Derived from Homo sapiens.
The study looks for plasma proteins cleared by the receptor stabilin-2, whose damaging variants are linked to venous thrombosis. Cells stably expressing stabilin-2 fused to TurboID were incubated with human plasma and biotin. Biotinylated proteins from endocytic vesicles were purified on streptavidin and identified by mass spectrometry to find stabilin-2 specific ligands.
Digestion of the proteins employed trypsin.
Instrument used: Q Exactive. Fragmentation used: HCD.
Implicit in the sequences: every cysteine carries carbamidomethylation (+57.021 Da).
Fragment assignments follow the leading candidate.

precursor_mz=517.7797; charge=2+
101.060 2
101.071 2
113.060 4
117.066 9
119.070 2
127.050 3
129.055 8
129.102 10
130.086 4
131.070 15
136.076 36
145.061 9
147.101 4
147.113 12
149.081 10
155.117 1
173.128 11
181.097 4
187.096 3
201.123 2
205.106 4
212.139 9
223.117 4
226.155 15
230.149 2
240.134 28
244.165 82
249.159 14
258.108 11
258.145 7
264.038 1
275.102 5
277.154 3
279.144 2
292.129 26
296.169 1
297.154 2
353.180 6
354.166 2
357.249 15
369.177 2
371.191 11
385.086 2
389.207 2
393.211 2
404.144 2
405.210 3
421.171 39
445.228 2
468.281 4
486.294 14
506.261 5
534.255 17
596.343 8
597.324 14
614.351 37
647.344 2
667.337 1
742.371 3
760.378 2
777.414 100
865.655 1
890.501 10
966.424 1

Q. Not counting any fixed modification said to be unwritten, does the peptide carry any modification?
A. No reportable modification.

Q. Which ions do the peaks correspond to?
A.
- y1 +K, 147.113
- y2 +P, 244.165
- y3 +L, 357.249
- y4 +E, 486.294
- y5 +Q, 614.351
- y6 +Y, 777.414
- y6(2+), 389.207
- y7 +I, 890.501
- b2 +GS, 145.061
- b3 +I, 258.145
- y1-H2O, 129.102
- y1-NH3, 130.086
- y2-H2O, 226.155
- y4-H2O, 468.281
- y5-H2O, 596.343
- y5-NH3, 597.324
- b2-H2O, 127.050
- b3-H2O, 240.134
- a2, 117.066
- a3, 230.149
- internal SI-CO, 173.128
- internal SI, 201.123
- internal IY-CO, 249.159
- internal QE, 258.108
- internal IY, 277.154
- internal YQ, 292.129
- internal QEL-H2O, 353.180
- internal QEL, 371.191
- internal IYQ, 405.210
- internal YQE, 421.171
- internal IYQE, 534.255
- imm. Q, 101.071
- imm. Y, 136.076

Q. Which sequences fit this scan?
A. GSIYQELPK
Chance of being right: 0.99